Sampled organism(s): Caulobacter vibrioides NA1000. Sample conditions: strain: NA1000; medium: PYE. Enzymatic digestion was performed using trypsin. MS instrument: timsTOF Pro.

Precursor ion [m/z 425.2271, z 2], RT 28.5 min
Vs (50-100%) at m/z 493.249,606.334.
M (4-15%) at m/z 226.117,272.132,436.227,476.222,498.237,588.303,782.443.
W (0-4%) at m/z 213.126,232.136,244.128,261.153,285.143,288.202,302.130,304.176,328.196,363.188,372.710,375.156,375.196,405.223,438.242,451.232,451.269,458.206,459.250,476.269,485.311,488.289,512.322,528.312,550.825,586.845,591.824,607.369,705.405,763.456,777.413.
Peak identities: y2+ (232.136) | y4+ (436.227) | y5+ (493.249) | y6+ (606.334) | y7+ (705.405) | b3+ (244.128) | y5-NH3+ (476.222) | b3-H2O+ (226.117)
Interpretation: GSVLGGFGR 90%
Calculated monoisotopic mass: 848.4505 Da | Backbone bonds with an ion: 5 of 8 | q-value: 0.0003 | From protein: AIM24 family protein (CCNA_01172, A0A0H3C5S8) | Precursor neutral mass: 848.440 Da | Cleavage: one end was not made by the enzyme